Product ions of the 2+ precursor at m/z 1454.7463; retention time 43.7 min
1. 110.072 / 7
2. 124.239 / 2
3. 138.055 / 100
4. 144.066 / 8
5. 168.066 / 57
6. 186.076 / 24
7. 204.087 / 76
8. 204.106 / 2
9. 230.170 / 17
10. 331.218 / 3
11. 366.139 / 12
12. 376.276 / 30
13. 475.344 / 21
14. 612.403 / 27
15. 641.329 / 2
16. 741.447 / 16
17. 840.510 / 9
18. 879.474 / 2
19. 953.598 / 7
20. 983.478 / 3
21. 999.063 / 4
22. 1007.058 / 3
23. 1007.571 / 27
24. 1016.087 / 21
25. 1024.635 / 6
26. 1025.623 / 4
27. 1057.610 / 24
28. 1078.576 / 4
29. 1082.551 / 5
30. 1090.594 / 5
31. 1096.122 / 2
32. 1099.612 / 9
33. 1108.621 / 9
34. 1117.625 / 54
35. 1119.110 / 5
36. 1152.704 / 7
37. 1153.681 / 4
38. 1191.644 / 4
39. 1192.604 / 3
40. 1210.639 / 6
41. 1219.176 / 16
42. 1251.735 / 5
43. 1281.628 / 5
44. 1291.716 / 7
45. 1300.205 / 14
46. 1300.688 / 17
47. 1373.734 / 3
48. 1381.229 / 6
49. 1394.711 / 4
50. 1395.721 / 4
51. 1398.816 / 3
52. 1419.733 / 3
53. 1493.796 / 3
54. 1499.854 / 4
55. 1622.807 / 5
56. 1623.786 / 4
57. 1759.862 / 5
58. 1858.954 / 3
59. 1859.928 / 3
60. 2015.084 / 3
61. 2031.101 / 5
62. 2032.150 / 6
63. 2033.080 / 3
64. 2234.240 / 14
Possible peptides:
- [+229.1629]-TNSTFVQALVEHVK[+229.1629] with an N-glycan of about 876 Da, composition not settled, taking the precursor as the M+1 isotope peak (confidence 90%)
Measured neutral mass: 2907.478 Da
Peak labels: immonium H = 110.07, ox HexNAc fragment = 138.06, ox HexNAc fragment = 144.07, ox HexNAc-2H2O = 168.07, ox HexNAc-H2O = 186.08, ox HexNAc = 204.09, cleaved tag = 230.17, b1+ = 331.22, ox HexHexNAc = 366.14, y1+ = 376.28, y2+ = 475.34, y3+ = 612.40, y4+ = 741.45, y5+ = 840.51, b6+ = 879.47, y6+ = 953.60, Y0++ = 1016.09, y7+ = 1024.64, b8+ = 1078.58, Y1++ = 1117.63, y8+ = 1152.70, b9+ = 1191.64, Y2++ = 1219.18, Y3++ = 1300.21, Y4++ = 1381.23, y10+ = 1398.82, Y1+ = 2234.24

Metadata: The sample analysed here came from Homo sapiens. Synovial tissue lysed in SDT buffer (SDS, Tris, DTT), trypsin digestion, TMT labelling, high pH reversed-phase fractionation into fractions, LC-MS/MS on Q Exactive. Recorded for this sample: run type: fraction series; material: synovial tissue; mixed groups: rheumatoid arthritis pools and osteoarthritis pools; extract: high pH reversed-phase peptide fraction. Cleaved with trypsin. Mass spectrometer Q Exactive, fragmentation HCD.